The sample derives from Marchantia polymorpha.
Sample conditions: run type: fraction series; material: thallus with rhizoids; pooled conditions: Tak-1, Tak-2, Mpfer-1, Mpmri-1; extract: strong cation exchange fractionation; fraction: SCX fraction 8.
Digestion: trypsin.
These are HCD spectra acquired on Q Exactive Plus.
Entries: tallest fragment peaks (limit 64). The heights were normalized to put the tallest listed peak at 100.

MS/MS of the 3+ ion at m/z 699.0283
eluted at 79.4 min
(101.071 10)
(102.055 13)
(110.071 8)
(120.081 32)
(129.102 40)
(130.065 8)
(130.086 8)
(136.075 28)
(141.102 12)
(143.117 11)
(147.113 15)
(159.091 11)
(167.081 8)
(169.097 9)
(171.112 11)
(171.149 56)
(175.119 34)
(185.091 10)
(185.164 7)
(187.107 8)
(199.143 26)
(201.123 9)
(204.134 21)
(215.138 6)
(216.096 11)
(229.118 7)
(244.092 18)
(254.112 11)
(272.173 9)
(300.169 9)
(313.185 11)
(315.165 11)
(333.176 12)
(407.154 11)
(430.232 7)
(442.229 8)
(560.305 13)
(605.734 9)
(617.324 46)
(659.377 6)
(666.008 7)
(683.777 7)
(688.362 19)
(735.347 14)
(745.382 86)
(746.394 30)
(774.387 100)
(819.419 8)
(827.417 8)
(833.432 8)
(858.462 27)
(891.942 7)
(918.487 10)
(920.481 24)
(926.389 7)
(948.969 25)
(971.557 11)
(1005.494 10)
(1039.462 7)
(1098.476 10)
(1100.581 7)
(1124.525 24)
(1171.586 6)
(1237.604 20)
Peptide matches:
1) VVNEYFDKELLGAGGGIEGK [99%]
Elemental formula: C94H147N23O31; Calculated mass: 2094.0633 Da; Precursor mass error: -0.1 ppm; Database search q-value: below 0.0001; Neutral mass: 2094.063 Da; Order taken from the database: Y5-K8, G15-I17
Assigned peaks:
y1	147.113
y2	204.134
y3	333.176
y6	560.305
y7	617.324
y8	688.362
y9	745.382
y10	858.462
y11	971.557
y12	1100.581
y16^2+	827.417
y17^2+	891.942
y18^2+	948.969
y19^3+	666.008
b2	199.143
b3	313.185
b4	442.229
b9	1124.525
b10	1237.604
y1-18	129.102
y1-17	130.086
y2-17	187.107
y3-18	315.165
a2	171.149
internal LG-28	143.117
internal LG	171.112
internal NE-28	216.096
internal NE	244.092
internal NEY	407.154
imm(E)	102.055
imm(F)	120.081
imm(Y)	136.075